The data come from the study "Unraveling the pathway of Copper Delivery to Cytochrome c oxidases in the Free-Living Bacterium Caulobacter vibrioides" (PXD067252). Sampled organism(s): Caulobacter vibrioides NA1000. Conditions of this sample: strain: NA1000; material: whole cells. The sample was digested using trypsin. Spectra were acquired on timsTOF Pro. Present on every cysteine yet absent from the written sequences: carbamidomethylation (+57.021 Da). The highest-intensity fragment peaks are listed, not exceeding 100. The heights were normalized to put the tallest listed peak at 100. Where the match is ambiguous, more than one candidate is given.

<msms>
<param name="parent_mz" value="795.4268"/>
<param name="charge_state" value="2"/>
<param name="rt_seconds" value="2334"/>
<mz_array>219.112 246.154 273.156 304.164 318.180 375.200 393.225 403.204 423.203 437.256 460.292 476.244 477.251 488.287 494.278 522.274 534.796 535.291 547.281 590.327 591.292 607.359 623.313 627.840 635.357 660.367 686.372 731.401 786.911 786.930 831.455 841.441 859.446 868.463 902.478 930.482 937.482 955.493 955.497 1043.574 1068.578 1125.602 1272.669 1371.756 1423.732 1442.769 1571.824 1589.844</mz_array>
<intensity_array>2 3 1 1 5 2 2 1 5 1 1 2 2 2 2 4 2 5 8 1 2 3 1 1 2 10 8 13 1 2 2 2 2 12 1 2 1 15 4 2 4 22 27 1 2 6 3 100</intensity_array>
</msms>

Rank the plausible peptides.
FAVFGLSHALATEAR, 0.99

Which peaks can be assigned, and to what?
219.112 b2, 246.154 y2, 304.164 VFG internal, 318.180 b3, 375.200 y3, 393.225 HALA internal, 476.244 y4, 494.278 a5, 522.274 b5, 534.796 y10++, 547.281 y5, 607.359 a6, 627.840 y12-H2O++, 635.357 b6, 660.367 y6, 686.372 y13++, 731.401 y7, 786.911 precursor-NH3++, 831.455 a8, 841.441 b8-H2O, 859.446 b8, 868.463 y8, 930.482 b9, 937.482 y9-H2O, 955.497 y9, 1043.574 b10, 1068.578 y10, 1125.602 y11, 1272.669 y12, 1371.756 y13, 1442.769 y14, 1589.844 precursor

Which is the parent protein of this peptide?
D-xylose 1-dehydrogenase (CCNA_03279, A0A0H3CBY5), residues 162 to 176.

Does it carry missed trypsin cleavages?
Zero.

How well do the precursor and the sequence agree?
From the calculated m/z, 795.4254, an error of +1.8 ppm follows.